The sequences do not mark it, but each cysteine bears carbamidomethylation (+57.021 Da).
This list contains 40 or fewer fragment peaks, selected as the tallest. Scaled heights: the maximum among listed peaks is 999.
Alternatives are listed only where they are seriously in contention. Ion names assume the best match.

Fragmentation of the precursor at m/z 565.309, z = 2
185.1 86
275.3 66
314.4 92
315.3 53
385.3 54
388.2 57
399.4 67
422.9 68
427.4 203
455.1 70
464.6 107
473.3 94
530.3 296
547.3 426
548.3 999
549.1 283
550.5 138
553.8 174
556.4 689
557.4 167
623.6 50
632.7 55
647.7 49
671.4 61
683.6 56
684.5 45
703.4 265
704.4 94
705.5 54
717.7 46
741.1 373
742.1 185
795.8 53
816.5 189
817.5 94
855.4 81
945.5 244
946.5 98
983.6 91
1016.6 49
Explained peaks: y2 (275.3) | y3 (388.2) | y8 (945.5) | y8^2 (473.3) | y9 (1016.6) | b2 (185.1) | b6 (671.4) | b8 (855.4) | b9 (983.6) | a4 (385.3) | parent-18^2 (556.4) | y8 iso1 (946.5)
ID: LADLEEALQK - almost certain, 99%
Elemental formula: C49H84N12O18
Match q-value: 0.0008
Species: Xenopus laevis
Order not fixed by the main ion series: D3-E6

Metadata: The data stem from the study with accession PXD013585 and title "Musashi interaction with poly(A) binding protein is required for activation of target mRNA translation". Organism: Xenopus laevis. enzyme=trypsin. MS used: LTQ Orbitrap Velos. Fragment masses are of low resolution, good to about 0.5 m/z.